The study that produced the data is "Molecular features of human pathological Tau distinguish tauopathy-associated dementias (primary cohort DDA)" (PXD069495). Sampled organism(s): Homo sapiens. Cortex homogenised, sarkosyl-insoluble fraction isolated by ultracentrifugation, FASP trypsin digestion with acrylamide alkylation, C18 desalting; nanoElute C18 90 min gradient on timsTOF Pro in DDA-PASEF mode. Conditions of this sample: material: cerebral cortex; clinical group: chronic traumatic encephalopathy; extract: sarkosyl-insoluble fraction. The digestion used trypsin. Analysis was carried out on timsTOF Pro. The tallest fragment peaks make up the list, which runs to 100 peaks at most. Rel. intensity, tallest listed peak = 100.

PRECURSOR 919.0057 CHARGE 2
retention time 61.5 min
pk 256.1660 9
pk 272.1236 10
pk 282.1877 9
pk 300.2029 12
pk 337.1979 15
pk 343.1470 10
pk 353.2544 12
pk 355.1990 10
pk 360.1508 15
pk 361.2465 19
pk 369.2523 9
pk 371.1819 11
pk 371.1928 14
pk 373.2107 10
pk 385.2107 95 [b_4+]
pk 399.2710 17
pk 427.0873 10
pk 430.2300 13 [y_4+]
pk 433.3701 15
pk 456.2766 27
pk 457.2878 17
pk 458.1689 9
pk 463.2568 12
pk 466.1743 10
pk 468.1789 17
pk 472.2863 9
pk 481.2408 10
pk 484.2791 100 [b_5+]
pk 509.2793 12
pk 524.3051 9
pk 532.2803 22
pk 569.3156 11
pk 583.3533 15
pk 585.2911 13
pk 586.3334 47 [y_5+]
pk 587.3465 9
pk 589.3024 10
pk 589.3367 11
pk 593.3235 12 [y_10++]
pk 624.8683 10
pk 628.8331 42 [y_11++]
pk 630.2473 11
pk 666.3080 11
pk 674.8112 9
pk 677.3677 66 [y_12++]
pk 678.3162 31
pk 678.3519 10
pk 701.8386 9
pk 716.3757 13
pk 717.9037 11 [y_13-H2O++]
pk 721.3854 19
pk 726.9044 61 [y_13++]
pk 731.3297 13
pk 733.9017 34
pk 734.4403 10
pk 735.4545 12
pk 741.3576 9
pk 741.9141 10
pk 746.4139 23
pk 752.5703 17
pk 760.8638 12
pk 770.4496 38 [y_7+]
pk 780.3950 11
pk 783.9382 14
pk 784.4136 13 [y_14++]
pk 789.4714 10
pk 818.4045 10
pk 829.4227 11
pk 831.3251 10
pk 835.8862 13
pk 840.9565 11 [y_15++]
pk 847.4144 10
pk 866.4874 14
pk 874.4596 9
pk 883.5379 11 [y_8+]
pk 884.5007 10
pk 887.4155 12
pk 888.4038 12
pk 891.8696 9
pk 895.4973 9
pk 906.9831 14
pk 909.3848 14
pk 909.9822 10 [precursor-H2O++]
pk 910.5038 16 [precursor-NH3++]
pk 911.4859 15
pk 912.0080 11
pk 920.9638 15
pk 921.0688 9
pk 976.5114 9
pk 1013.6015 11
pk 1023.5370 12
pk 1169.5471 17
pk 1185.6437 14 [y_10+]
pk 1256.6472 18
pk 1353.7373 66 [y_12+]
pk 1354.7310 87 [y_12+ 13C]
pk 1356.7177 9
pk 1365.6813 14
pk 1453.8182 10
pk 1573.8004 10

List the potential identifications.
1. GVLDVPAC[Propionamide]QIAIRPEGK: high, 99%
Another precursor seems to contribute: AITIANQTNC[Propionamide]PLYITK (2+), giving y_3+ 361.2465, y_4+ 524.3051, y_6+ 734.4403, y_11+ 1365.6813